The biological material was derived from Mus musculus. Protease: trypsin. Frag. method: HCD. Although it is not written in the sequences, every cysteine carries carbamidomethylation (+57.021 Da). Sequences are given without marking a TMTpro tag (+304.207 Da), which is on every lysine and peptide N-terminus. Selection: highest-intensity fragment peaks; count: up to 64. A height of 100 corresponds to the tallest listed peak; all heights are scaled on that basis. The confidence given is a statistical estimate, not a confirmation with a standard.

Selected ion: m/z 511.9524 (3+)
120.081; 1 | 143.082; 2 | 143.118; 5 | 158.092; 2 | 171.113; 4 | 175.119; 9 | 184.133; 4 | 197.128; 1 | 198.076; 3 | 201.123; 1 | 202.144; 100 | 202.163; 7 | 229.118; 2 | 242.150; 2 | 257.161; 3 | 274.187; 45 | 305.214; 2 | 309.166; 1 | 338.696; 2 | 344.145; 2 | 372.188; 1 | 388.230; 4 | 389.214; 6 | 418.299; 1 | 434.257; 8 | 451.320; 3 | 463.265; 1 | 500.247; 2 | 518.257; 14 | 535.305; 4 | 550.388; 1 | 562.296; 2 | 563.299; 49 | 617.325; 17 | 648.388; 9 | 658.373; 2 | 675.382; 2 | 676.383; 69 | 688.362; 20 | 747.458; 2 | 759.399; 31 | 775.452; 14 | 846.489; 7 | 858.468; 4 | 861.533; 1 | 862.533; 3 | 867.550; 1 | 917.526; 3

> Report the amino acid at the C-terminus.
Residue: arginine (R).

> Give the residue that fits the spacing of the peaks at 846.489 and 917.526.
The distance between the peaks is 71.037, which fits the residue mass of alanine (A), 71.037.

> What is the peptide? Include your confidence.
EELVAAVEDVR
P(correct): 0.99

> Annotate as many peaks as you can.
676.383 (b3) | 563.299 (b2) | 274.187 (y2) | 759.399 (y7) | 688.362 (y6) | 617.325 (y5) | 775.452 (b4) | 518.257 (y4) | 175.119 (y1) | 648.388 (a3) | 434.257 (b1) | 846.489 (b5) | 389.214 (y3) | 143.118 (int VA-CO) | 535.305 (a2) | 858.468 (y8) | 171.113 (int VA) | 257.161 (y2-NH3) | 917.526 (b6) | 344.145 (int VED) | 143.082 (int AA) | 305.214 (tag ion) | 747.458 (a4) | 158.092 (y1-NH3) | 658.373 (b3-H2O) | 242.150 (int VAA) | 229.118 (int VE) | 500.247 (y4-H2O) | 309.166 (y5++) | 372.188 (y3-NH3) | 201.123 (int VE-CO)

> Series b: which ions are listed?
b1, b2, b3, b4, b5 and b6.

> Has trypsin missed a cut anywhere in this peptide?
No, none.